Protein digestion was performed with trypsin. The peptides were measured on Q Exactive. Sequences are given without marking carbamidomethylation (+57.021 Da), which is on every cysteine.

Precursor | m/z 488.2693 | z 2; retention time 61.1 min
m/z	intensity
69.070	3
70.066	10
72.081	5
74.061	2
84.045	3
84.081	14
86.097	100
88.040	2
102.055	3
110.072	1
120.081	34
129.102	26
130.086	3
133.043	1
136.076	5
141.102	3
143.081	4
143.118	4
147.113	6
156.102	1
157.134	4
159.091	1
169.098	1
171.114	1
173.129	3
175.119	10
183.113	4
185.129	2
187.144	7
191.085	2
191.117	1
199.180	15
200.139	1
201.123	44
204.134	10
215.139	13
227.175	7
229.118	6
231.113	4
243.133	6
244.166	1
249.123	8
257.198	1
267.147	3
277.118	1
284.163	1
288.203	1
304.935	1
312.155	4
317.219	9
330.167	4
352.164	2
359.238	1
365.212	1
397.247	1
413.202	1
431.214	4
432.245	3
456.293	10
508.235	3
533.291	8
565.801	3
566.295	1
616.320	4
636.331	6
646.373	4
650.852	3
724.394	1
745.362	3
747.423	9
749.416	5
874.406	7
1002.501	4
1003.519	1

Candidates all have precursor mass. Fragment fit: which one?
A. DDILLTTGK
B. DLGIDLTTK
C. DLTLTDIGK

Answer: C

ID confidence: near certain, 99%
Fragment assignments: [(74.061, "imm(T)"), (84.081, "imm(K-NH3)"), (86.097, "imm(L/I)"), (88.040, "a1"), (129.102, "y1-H2O"), (130.086, "y1-NH3"), (143.118, "int(IG-CO)"), (147.113, "y1"), (171.114, "int(IG)"), (187.144, "int(LT-CO)"), (201.123, "a2"), (204.134, "y2"), (215.139, "int(LT)"), (229.118, "b2"), (267.147, "y5²⁺"), (312.155, "b3-H2O"), (317.219, "y3"), (330.167, "b3"), (365.212, "y7-H2O²⁺"), (431.214, "int(TLTD)"), (432.245, "y4"), (533.291, "y5"), (646.373, "y6"), (747.423, "y7")]